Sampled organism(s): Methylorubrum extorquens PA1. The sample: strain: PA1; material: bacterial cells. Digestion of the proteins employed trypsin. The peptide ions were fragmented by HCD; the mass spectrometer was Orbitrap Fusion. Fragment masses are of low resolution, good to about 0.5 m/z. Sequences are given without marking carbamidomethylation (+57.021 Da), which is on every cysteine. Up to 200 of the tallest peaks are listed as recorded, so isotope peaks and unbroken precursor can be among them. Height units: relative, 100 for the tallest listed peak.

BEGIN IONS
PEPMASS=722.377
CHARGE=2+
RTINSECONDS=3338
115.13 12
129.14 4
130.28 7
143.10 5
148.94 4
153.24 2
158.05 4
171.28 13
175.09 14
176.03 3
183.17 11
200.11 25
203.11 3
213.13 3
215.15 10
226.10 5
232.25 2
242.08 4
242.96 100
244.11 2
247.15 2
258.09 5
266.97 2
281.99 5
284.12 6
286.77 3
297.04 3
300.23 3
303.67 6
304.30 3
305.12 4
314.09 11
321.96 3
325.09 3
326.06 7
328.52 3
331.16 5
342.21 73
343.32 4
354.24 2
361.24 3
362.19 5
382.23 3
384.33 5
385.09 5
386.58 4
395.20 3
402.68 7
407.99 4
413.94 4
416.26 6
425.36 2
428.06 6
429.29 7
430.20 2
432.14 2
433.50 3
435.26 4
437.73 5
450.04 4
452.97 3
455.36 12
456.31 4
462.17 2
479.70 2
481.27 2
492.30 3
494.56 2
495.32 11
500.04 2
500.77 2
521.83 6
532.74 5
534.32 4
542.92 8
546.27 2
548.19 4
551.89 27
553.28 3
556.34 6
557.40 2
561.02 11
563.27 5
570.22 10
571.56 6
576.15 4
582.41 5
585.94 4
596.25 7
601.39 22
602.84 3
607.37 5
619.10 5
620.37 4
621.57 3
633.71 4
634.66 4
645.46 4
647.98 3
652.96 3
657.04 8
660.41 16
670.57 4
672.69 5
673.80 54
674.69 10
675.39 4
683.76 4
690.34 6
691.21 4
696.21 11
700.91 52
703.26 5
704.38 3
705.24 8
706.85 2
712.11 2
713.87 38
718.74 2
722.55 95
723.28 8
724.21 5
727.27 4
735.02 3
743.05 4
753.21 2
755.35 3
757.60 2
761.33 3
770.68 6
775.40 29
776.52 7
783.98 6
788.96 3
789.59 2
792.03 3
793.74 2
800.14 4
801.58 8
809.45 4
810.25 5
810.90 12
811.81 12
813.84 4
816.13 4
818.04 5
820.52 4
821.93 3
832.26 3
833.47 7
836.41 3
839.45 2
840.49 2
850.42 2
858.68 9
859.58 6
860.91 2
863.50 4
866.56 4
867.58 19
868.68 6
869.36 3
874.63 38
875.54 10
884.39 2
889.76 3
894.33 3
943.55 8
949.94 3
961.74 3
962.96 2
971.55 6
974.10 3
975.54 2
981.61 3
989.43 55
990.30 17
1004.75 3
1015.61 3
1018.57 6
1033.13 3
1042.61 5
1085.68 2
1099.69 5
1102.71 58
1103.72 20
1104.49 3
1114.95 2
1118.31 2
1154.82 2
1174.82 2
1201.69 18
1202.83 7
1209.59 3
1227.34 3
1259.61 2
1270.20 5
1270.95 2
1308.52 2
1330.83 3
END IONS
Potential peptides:
- [Carbamyl]-AQVLDVDVEKER	0.85
- none of these	0.15
Mods: carbamylation on the N-terminus | Formula: C60H102N18O23 | Bonds covered: 9 of 11 | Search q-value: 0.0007 | Protein match: 30S ribosomal protein S1 (rpsA, A0A1S1P200) | Order taken from the database: V8-K10
Labelled peaks:
115.13,b1
175.09,y1
215.15,a2
226.10,b2-NH3
242.96,b2
304.30,y2
314.09,a3
342.21,b3
455.36,b4
456.31,b4 isotope
495.32,y8++
542.92,y9-H2O++
551.89,y9++
553.28,b5-NH3
570.22,b5
601.39,y10++
660.41,y5
775.40,y6
776.52,y6 isotope
874.63,y7
875.54,y7 isotope
989.43,y8
990.30,y8 isotope
1102.71,y9
1103.72,y9 isotope
1201.69,y10
1202.83,y10 isotope